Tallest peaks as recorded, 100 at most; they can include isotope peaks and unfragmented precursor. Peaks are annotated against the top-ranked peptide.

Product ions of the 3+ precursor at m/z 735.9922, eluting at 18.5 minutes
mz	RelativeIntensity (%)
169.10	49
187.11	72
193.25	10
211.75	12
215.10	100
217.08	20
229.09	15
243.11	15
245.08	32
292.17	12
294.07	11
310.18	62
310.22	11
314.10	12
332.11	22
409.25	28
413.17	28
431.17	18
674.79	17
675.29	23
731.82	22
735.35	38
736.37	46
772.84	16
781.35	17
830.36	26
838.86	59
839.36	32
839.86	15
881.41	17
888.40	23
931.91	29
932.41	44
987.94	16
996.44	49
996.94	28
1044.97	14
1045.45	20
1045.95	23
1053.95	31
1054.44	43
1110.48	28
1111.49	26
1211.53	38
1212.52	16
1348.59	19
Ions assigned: 310.18: y2 +YK, 409.25: y3 +V, 881.41: y7, 996.44: y8 +D, 1110.48: y9 +N, 1211.53: y10 +T, 1348.59: y11 +H, 674.79: y11++, 731.82: y12++ +N, 781.35: y13++ +V, 838.86: y14++ +D, 888.40: y15++ +V, 931.91: y16++ +S, 1053.95: y18++ +DE, 215.10: b2 +VD, 431.17: b4 +ES, 292.17: y2-H2O, 772.84: y13-NH3++, 830.36: y14-NH3++, 987.94: y17-NH3++, 1045.45: y18-NH3++, 413.17: b4-H2O, 187.11: a2, 217.08: internal ES, 229.09: internal NN, 245.08: internal DE, 314.10: internal DES-H2O, 332.11: internal DES, 839.36: y14++ M+1, 839.86: y14++ M+2, 932.41: y16++ M+1, 1045.95: y18-NH3++ M+1, 1212.52: y10 M+1
Best candidate: VDESVDVNHTNDENNDVYK [high]
Theoretical neutral mass: 2204.9458 Da
Mass error: +4.1 ppm
Explained intensity: 75%
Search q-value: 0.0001
Neutral mass: 2204.955 Da
Stretches of unproven order: E13-D16, Y18-K19

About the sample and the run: Proteins were proteolysed with trypsin. Fragmented using HCD.